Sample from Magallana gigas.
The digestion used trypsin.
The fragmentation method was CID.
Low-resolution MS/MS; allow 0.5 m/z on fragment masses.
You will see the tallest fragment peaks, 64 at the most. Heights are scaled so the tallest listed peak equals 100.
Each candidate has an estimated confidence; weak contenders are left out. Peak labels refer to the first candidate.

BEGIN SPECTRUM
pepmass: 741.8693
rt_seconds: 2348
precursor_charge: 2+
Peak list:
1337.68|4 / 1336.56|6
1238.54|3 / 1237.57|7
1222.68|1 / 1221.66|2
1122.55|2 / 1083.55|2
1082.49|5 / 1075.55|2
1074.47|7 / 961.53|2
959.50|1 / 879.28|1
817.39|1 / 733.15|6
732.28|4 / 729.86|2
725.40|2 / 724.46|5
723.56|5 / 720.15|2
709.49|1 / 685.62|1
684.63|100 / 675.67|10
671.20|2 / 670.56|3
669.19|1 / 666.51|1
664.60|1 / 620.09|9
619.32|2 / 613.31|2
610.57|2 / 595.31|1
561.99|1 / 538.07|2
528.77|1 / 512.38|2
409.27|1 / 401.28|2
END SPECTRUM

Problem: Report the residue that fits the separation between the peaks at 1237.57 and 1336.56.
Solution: It works out to 98.99, which fits valine (V) (residue mass 99.07).

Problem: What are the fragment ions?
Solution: y12^2+ (684.63), y12-H2O^2+ or y12-NH3^2+ (675.67), y11^2+ (620.09), b11 (1237.57), b10 (1074.47), b12 (1336.56), y10 (1082.49), b12 isotope (1337.68), b10 isotope (1075.55), y10 isotope (1083.55), y11-NH3 (1221.66), y11-NH3 isotope (1222.68)

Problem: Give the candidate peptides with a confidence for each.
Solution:
* DERPTSMGSLYVK: 99%

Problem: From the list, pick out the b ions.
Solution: b10, b11 and b12.

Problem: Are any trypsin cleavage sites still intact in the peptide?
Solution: There are none.

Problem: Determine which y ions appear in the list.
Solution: y10, y11 and y12.

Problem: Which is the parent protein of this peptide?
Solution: Uncharacterized protein (A0A8W8N5J1), residues 528 to 540; the same sequence is also encoded elsewhere (other genes: 3).